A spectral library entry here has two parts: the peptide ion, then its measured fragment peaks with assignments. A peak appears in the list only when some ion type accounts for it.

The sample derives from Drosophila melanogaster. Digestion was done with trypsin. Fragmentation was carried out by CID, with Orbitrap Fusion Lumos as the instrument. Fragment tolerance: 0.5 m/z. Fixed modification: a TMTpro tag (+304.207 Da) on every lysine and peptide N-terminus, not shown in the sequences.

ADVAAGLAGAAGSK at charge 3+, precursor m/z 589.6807
451.42[0.365] "y1+";
452.34[0.046] "y1+ isotope";
487.35[0.138] "b8++";
515.91[0.258] "b9++";
538.38[0.153] "y2+";
539.37[0.029] "y2+ isotope";
551.43[1.000] "b10++";
580.77[0.116] "y11-H2O++ or y11-NH3++";
583.72[0.122] "p-H2O+++";
595.43[0.252] "y3+";
596.42[0.037] "y3+ isotope";
615.53[0.360] "b12++";
648.45[0.025] "y4-H2O+";
659.02[0.556] "b13++";
666.44[0.062] "y4+";
667.49[0.011] "y4+ isotope";
789.59[0.024] "b6+";
794.51[0.024] "y6+"
Probability correct: 99%